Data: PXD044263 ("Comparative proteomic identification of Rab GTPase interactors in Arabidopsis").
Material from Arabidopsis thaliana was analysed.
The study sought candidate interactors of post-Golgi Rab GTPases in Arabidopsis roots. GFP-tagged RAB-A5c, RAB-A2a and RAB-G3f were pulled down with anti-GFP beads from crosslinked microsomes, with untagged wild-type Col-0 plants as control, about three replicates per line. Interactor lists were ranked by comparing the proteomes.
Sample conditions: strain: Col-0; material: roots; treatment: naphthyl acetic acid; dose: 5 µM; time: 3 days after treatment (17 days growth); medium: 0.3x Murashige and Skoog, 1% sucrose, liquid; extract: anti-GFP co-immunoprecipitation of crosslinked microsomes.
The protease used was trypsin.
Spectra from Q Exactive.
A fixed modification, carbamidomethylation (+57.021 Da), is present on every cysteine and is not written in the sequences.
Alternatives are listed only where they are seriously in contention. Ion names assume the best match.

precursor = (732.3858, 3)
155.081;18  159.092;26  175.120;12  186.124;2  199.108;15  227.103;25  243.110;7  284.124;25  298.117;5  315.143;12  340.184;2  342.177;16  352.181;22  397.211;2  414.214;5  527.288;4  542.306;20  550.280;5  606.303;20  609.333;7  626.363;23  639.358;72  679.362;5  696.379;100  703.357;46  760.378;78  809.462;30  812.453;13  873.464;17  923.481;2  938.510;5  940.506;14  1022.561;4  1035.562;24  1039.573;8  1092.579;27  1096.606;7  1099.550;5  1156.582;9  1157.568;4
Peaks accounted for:
| m/z | ion |
|---|---|
| 155.081 | GP internal |
| 159.092 | imm. W |
| 175.120 | y(1) |
| 186.124 | b(2) |
| 199.108 | PE-CO internal |
| 227.103 | PE internal |
| 243.110 | NQ internal |
| 284.124 | GPE internal |
| 315.143 | WQ internal |
| 342.177 | VNQ internal |
| 352.181 | y(7)++ |
| 397.211 | GPEL internal |
| 414.214 | QVW internal |
| 527.288 | b(5) |
| 542.306 | y(6)-CH4SO |
| 550.280 | y(11)++ |
| 606.303 | y(6) |
| 609.333 | b(6)-NH3 |
| 626.363 | b(6) |
| 639.358 | y(7)-CH4SO |
| 696.379 | y(8)-CH4SO |
| 703.357 | y(7) |
| 760.378 | y(8) |
| 809.462 | y(9)-CH4SO |
| 812.453 | b(7) |
| 873.464 | y(9) |
| 923.481 | b(8)-NH3 |
| 938.510 | y(10)-CH4SO |
| 940.506 | b(8) |
| 1035.562 | y(11)-CH4SO |
| 1039.573 | b(9) |
| 1092.579 | y(12)-CH4SO |
| 1096.606 | b(10) |
| 1099.550 | y(11) |
| 1156.582 | y(12) |
Rank 1: GKVNQVWQVGPELGPGGM[Oxidation]IGR
Confidence in the match: 99%
Chemical formula: C96H155N29O28S | Mass error: +1.8 ppm | Share of listed intensity explained: 97%